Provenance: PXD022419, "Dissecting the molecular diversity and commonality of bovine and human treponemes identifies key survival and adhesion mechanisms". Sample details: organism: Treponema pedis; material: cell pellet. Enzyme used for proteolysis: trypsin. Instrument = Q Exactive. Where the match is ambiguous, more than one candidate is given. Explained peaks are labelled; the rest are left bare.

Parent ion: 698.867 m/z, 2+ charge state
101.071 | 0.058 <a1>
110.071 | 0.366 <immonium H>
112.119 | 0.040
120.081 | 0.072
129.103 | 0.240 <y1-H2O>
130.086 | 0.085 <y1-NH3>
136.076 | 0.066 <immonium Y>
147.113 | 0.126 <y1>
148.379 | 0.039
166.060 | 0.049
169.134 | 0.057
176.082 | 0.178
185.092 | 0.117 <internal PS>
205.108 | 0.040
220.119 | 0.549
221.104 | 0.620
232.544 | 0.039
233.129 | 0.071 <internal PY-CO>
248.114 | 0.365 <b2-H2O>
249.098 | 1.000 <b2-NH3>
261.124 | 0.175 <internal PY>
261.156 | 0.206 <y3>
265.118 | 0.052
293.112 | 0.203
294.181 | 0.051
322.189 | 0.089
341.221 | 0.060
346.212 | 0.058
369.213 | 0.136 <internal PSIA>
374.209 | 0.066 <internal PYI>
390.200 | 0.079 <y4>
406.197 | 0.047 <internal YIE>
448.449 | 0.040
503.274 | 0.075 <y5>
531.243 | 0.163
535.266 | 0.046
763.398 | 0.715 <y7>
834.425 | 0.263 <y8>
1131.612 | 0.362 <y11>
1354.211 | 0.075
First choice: QHPSIAPYIEGGK
Reliability: very strong, 99%
Could also be: none found
Modified residues: none
Chemical formula: C63H97N17O19
Calculated mass: 1395.7147 Da
Cleavages seen: 7 of 12
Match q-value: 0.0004
Measured neutral mass: 1395.719 Da
Residues the ladder does not order: Q1-H2, P3-I5, P7-Y8